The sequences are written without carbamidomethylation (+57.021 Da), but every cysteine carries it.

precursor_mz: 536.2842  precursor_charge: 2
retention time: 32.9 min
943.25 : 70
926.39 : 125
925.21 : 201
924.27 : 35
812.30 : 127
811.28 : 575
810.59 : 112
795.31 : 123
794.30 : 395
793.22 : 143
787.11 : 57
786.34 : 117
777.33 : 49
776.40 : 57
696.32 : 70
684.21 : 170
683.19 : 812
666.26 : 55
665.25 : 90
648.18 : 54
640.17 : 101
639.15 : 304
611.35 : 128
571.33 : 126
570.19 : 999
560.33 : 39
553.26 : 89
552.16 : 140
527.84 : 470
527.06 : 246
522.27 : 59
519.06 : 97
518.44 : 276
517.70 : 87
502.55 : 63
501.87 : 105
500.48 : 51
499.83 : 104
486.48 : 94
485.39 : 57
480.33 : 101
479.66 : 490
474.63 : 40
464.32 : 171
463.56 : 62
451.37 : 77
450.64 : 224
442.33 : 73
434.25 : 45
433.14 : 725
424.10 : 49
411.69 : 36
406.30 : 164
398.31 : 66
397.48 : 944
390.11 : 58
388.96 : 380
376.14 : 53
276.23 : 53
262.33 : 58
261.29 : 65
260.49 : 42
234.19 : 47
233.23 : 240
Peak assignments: y3 376.14 | b3 388.96 | b3 M+1 390.11 | y7++ 406.30 | y4 433.14 | y4 M+1 434.25 | y8++ 479.66 | parent-H2O++ 527.06 | y5-H2O 552.16 | y5 570.19 | y5 M+1 571.33 | b5 639.15 | b5 M+1 640.17 | y6-H2O 665.25 | y6 683.19 | y6 M+1 684.21 | b6 696.32 | b7-NH3 or y7-H2O 793.22 | y7 811.28 | y7 M+1 812.30 | b8 925.21 | b8 M+1 926.39
Ranking:
1) LFQIHGNDK, very strong
Modifications: none
Elemental formula: C48H74N14O14
Theoretical neutral mass: 1070.5509 Da
Mass error: +2.8 ppm
Share of listed intensity explained: 54%
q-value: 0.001
Taxon: Mus musculus
Observed mass: 1070.554 Da
Stretches of unproven order: N7-D8

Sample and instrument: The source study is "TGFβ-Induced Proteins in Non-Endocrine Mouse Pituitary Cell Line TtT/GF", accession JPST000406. Sample origin: Mus musculus. Conditions of this sample: strain: TtT/GF; material: cultured cells; silac mix: vehicle (light) and SB431542 TGFβ receptor I inhibitor (heavy); fraction: fraction 15. Proteolytic enzyme: trypsin. Note that the instrument was LTQ Orbitrap. Fragment tolerance: 0.5 m/z.